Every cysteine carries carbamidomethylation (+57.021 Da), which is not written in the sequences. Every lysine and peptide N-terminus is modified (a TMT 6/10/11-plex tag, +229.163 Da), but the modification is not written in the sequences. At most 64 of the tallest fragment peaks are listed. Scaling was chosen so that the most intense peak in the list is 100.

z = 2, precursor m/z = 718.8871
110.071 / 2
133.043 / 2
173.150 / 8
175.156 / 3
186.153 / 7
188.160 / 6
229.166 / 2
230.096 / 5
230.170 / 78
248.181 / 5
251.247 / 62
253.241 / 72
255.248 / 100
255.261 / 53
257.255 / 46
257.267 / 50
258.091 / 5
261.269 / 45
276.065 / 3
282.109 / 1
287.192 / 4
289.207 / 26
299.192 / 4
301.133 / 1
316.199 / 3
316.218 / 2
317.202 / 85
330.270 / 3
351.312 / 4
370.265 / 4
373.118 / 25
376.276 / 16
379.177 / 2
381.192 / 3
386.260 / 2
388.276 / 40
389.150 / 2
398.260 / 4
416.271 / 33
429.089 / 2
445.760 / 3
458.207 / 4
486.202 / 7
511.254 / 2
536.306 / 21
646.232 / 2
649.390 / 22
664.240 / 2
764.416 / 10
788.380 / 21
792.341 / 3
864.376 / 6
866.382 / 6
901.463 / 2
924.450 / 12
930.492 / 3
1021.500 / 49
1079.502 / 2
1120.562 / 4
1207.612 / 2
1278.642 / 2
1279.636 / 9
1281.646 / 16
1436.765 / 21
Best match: SVPCDLCK
Est. probability: 99%
Could also be: none in contention
Modified residues: only the fixed ones
Mass error: +1.9 ppm
Share of listed intensity explained: 46%
Backbone bonds with an ion: 7 of 7
Organism: Cyprinodon variegatus
Measured neutral mass: 1435.760 Da
Annotated peaks:
* 317.202 = b(1)
* 230.170 = whole tag
* 1021.500 = y(6)
* 388.276 = a(2)
* 416.271 = b(2)
* 289.207 = a(1)
* 373.118 = internal PCD
* 649.390 = y(3)
* 788.380 = b(5)
* 536.306 = y(2)
* 1436.765 = prec
* 376.276 = y(1)
* 924.450 = y(5)
* 764.416 = y(4)
* 486.202 = internal PCDL
* 398.260 = b(2)-H2O
* 1120.562 = y(7)
* 646.232 = internal PCDLC
* 511.254 = y(6)++
* 133.043 = imm(C(cam))
* 901.463 = b(6)
* 389.150 = internal CDL

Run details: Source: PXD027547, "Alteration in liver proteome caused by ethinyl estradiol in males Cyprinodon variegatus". Sampled organism(s): Cyprinodon variegatus. Experimental condition: run type: fraction series; material: liver; sex: male; TMT mix: 5 ethinyl estradiol 100 ng/L pools and 5 solvent control (DMSO) pools; time: 7 days exposure. The proteins underwent trypsin digestion. Source instrument: LTQ Orbitrap Elite.